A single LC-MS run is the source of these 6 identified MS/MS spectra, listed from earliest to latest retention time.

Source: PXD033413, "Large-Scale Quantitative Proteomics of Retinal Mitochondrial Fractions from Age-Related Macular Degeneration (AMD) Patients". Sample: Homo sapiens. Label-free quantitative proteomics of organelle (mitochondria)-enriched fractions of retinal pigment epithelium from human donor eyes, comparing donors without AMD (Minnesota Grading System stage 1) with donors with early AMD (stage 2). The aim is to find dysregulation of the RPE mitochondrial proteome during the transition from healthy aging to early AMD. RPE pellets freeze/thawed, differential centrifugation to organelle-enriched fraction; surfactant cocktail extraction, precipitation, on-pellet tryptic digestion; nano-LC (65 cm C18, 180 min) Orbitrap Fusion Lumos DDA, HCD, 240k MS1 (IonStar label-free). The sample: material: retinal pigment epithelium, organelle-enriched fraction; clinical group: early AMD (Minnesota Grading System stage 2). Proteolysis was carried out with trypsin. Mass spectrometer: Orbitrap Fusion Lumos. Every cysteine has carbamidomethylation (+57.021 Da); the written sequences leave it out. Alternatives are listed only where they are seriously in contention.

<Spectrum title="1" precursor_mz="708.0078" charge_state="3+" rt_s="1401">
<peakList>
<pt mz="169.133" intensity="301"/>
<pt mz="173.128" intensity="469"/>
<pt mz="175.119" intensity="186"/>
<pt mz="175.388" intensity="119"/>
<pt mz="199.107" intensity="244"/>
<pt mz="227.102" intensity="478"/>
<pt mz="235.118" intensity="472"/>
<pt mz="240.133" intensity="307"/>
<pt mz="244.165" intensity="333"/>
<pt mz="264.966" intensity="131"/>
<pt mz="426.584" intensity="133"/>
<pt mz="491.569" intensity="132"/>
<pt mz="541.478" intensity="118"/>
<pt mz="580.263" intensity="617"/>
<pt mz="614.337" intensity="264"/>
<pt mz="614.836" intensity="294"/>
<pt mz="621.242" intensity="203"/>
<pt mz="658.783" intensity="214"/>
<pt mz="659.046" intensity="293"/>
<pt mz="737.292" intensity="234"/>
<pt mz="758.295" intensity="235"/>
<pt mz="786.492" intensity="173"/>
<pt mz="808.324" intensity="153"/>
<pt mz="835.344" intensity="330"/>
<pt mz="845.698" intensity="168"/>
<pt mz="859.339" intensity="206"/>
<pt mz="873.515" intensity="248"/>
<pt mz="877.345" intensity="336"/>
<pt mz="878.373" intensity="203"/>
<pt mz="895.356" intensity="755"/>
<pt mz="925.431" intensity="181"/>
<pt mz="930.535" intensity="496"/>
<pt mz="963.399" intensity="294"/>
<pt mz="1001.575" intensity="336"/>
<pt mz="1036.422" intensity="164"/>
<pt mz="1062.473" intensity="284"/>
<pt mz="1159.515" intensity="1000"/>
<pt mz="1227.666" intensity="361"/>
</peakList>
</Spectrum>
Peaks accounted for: {"b2": 235.12, "y14^2": 614.34, "y14^2+i": 614.84, "b8": 737.29, "y9": 786.49, "b9": 808.32, "y10": 873.52, "b10-H2O": 877.35, "b10": 895.36, "y11": 930.54, "y12": 1001.58, "y14": 1227.67}
Rank 1: HPGGGESDASPEAGSGGGGVALKK - 90%
From protein: Large neutral amino acids transporter small subunit 2 (SLC7A8, Q9UHI5)

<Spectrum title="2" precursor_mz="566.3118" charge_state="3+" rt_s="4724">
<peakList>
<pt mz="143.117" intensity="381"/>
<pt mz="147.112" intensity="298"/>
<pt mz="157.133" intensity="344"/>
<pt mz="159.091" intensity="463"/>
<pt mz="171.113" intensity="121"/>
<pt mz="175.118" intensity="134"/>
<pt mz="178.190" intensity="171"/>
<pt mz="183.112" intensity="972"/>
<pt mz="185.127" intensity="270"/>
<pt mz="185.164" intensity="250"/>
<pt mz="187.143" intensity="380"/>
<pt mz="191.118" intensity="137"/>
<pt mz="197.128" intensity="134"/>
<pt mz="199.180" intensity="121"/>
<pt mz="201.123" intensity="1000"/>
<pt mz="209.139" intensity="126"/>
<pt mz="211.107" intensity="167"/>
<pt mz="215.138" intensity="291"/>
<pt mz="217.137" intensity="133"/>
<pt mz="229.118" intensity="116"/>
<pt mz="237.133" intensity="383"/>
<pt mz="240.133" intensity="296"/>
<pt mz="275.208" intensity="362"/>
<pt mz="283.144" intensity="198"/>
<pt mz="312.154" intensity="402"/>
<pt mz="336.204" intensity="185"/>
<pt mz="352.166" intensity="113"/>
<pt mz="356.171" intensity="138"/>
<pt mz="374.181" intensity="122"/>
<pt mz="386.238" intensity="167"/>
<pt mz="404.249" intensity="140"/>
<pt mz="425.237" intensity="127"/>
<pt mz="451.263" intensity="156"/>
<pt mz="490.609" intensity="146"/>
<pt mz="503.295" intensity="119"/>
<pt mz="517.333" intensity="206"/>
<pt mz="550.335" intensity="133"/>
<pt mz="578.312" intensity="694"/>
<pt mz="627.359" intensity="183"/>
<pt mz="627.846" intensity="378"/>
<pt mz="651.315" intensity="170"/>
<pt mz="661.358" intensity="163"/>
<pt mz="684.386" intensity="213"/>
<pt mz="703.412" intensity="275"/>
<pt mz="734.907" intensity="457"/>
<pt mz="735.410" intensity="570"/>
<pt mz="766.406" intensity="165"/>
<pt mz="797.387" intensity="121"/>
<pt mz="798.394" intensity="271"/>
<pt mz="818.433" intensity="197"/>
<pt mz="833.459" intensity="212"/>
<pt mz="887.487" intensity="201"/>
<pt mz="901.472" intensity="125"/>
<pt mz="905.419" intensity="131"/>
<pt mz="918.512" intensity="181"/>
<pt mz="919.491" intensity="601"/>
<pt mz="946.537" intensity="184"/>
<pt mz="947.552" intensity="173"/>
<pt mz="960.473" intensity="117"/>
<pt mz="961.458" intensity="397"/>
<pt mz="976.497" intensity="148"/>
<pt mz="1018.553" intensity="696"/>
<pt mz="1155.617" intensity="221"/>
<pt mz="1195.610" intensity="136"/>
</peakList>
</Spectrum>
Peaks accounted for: {"y1": 147.11, "immonium W": 159.09, "int. TL-CO": 187.14, "int. TL-H2O": 197.13, "a2": 201.12, "int. VH-CO": 209.14, "b2-H2O": 211.11, "int. TL": 215.14, "b2": 229.12, "int. VH": 237.13, "y2": 275.21, "b3-H2O": 312.15, "int. VHV": 336.20, "y3-H2O": 386.24, "y3": 404.25, "b4-H2O": 425.24, "int. TLVH": 451.26, "y4": 517.33, "y9^2": 578.31, "y10^2": 627.85, "b6-H2O": 661.36, "y11^2": 684.39, "y5": 703.41, "y12^2": 734.91, "y12^2+i": 735.41, "y6": 818.43, "y7-H2O": 901.47, "y7": 919.49, "b9-H2O": 976.50, "y8": 1018.55, "y9": 1155.62}
Rank 1: EVTLVHVTDWIEKK - 99%
From protein: Testis-expressed protein 2 (TEX2, Q8IWB9)

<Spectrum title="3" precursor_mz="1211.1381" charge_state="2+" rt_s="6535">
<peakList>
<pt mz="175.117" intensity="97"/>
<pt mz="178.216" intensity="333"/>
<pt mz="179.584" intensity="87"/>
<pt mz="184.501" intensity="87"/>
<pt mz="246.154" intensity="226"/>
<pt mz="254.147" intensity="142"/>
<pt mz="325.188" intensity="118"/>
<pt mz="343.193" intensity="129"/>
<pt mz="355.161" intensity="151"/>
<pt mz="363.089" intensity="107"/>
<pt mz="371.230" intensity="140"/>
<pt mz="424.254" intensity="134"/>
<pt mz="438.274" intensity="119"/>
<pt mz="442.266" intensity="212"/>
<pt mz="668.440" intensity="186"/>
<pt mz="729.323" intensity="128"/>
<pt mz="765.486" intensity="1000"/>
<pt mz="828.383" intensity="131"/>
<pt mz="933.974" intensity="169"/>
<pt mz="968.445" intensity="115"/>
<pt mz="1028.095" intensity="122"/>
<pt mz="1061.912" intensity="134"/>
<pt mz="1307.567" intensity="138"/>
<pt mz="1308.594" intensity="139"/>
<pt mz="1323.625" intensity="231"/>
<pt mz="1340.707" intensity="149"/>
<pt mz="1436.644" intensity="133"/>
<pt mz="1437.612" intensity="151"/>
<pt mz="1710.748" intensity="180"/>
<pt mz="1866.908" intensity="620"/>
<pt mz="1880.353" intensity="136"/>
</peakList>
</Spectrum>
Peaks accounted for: {"b3-H2O": 254.15, "int. PEQ": 355.16, "b4": 371.23, "b5-H2O": 424.25, "b5": 442.27, "y6": 668.44, "y7": 765.49, "y17^2": 933.97, "y12": 1340.71, "y17": 1866.91}
Rank 1: ASLVALPEQTASEEETPPPLLTK - 90%
From protein: Apoptotic chromatin condensation inducer in the nucleus (ACIN1, Q9UKV3)

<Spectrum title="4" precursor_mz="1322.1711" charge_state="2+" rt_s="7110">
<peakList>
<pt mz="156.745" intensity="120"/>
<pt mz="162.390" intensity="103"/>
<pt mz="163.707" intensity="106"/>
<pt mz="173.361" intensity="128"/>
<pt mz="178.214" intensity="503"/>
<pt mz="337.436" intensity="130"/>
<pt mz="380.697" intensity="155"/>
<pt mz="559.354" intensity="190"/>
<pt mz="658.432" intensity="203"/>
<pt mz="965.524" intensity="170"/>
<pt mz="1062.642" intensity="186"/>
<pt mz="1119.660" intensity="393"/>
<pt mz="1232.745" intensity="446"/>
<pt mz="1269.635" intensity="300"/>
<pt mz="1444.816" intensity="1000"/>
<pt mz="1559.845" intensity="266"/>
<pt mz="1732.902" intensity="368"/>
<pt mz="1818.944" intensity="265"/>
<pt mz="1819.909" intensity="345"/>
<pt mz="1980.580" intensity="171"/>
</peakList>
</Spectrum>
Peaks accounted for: {"y5": 559.35, "y6": 658.43, "y10": 1062.64, "y11": 1119.66, "y12": 1232.75, "y14": 1444.82, "y15": 1559.85, "y18": 1818.94}
Rank 1: VSFSYAGLSGDDPDLGPAHVVTVIAR - 90%
From protein: Transmembrane protein 43 (TMEM43, Q9BTV4)

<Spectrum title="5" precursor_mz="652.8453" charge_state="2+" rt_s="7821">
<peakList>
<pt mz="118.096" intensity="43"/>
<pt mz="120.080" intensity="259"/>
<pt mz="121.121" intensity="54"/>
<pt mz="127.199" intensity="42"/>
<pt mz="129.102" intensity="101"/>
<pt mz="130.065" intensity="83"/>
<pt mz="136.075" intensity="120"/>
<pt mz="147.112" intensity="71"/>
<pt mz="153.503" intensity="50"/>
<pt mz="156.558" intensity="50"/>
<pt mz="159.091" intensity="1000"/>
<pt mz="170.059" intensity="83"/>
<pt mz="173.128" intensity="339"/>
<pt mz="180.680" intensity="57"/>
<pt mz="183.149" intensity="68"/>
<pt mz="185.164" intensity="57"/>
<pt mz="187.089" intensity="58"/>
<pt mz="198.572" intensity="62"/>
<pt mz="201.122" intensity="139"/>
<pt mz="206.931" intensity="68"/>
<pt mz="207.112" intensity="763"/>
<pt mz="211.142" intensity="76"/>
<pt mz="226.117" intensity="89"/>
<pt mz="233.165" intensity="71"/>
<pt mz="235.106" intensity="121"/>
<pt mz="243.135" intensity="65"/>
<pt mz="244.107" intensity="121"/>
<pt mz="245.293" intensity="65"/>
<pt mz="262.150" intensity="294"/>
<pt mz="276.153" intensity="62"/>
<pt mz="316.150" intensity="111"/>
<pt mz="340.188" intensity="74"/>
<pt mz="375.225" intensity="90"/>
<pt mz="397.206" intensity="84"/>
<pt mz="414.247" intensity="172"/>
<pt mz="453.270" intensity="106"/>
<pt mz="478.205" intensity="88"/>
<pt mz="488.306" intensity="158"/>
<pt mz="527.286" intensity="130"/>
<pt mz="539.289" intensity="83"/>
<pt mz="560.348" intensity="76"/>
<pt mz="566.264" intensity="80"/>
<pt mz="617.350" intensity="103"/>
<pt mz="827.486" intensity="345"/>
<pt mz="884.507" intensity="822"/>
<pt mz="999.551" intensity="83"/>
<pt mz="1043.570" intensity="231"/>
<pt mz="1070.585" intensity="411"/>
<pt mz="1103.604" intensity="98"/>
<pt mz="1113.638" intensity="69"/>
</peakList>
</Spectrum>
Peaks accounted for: {"immonium F": 120.08, "y1-H2O": 129.10, "y1": 147.11, "immonium W": 159.09, "int. PL-CO": 183.15, "a2": 207.11, "int. PL": 211.14, "b2": 235.11, "int. LE": 243.14, "int. WG": 244.11, "y2": 276.15, "int. PLE": 340.19, "y3": 375.23, "int. GPLE": 397.21, "y7^2": 414.25, "int. PLEL": 453.27, "b4": 478.21, "y4": 488.31, "y9-NH3^2": 527.29, "y5": 617.35, "y7": 827.49, "y8": 884.51, "y9": 1070.59}
Rank 1: SFWGPLELVEK - 99%
From protein: Protein RUFY3 (RUFY3, Q7L099)

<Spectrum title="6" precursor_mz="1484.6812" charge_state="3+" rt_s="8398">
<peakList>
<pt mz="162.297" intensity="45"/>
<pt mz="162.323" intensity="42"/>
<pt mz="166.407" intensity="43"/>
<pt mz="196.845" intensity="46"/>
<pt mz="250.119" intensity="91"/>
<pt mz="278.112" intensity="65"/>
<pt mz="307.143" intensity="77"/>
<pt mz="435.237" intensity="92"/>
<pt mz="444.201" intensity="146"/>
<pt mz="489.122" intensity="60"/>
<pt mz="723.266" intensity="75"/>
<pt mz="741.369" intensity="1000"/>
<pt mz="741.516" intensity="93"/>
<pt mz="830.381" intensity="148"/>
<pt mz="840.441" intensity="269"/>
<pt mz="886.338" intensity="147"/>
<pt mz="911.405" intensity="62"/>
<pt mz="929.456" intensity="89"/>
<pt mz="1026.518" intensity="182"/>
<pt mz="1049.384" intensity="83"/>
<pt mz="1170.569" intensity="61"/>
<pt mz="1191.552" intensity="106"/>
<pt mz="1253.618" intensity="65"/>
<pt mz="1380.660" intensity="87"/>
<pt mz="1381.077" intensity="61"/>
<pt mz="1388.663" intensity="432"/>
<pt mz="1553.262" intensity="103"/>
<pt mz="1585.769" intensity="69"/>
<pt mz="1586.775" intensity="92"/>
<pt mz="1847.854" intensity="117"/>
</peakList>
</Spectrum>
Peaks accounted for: {"a2": 250.12, "b2": 278.11, "y2": 307.14, "int. PSIH": 435.24, "y3": 444.20, "b6": 723.27, "y6": 741.37, "y7": 840.44, "b7": 886.34, "y8": 1026.52, "b8": 1049.38, "y24^2": 1388.66, "y14": 1585.77, "y14+i": 1586.78, "y16": 1847.85}
Rank 1: NYMDAQYYGEIGIGTPPQCFTVVFDTGSSNLWVPSIHCK - 90%
From protein: Cathepsin D (CTSD, P07339)